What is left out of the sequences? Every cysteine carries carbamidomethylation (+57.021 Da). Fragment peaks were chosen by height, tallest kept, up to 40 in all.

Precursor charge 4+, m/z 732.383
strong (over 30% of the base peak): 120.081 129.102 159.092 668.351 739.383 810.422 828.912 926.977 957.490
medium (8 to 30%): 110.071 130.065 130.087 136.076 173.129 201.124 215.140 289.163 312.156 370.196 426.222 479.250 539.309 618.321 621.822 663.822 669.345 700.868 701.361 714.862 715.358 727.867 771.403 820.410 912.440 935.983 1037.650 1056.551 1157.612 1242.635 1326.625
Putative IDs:
  TTKPLDREETAWLN[Deamidated]ITVFAAEIHNR [0.98]
Modifications: deamidation on N14
Theoretical neutral mass: 2925.4985 Da
Matched intensity: 71%
Bonds covered: 13 of 24
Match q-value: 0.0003
Protein: Cadherin-11 (CDH11, P55287)
Organism: Homo sapiens
Measured neutral mass: 2925.503 Da
Order not fixed by the main ion series: T1-A11, N24-R25
Peaks accounted for: 289.163 y2; 426.222 y3; 539.309 y4; 668.351 y5; 739.383 y6; 370.196 y6++; 810.422 y7; 957.490 y8; 479.250 y8++; 1056.551 y9; 1157.612 y10; 1242.635 b11; 621.822 b11++; 714.862 b12++; 771.403 b13++; 828.912 b14++; 935.983 b16++; 820.410 b14-NH3++; 926.977 b16-H2O++; 173.129 TV-CO internal; 201.124 TV internal; 215.140 IT internal; 110.071 immonium H; 120.081 immonium F; 159.092 immonium W; 715.358 b12++ M+1

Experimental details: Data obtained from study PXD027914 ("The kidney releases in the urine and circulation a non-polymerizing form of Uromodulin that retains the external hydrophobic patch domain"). Organism(s): Homo sapiens. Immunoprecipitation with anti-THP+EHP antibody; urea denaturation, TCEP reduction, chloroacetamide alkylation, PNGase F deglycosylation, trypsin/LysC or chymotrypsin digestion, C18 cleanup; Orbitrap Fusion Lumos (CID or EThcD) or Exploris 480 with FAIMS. Recorded for this sample: material: urine; method: Orbitrap Exploris 480, FAIMS 3 compensation voltages, 180 min gradient. Digestion enzyme: trypsin. The peptide ions were fragmented by HCD.